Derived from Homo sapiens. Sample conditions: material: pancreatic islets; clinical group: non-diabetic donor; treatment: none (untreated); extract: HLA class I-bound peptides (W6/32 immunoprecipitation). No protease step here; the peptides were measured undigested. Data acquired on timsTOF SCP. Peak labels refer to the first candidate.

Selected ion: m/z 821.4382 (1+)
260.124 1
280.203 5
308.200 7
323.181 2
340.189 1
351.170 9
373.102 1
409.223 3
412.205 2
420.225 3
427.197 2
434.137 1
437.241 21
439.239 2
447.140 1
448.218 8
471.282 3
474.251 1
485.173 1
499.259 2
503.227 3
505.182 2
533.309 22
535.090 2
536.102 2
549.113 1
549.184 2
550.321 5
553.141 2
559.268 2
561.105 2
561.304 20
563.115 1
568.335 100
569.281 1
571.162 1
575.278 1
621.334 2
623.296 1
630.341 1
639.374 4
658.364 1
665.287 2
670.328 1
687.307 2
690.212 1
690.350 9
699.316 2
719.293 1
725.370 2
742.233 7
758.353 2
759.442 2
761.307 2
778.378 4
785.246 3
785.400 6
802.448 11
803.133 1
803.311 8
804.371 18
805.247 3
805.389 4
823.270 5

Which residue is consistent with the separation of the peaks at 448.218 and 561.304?
Gap 113.086: leucine or isoleucine (L/I), residue mass 113.084.

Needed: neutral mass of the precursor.
That works out to 820.431 Da: (m/z − 1.00728) × 1.

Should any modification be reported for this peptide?
Yes, it bears cyclisation to pyroglutamate on the N-terminus.

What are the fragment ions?
471.282: y4+; 568.335: y5+; 639.374: y6+; 351.170: b4+; 448.218: b5+; 561.304: b6+; 690.350: b7+; 550.321: y5-H2O+; 420.225: a5+; 533.309: a6+; 308.200: internal PPI; 340.189: internal PIE; 437.241: internal PPIE

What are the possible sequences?
[Gln->pyro-Glu]-QAAPPIEL (99%)

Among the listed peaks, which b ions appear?
b4, b5, b6 and b7.

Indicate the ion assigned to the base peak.
The peak at m/z 568.335 belongs to y5+, i.e. the last 5 residues (PPIEL), charge 1+.

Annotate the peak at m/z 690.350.
m/z 690.350: b7+, the first 7 residues (QAAPPIE), charge 1+.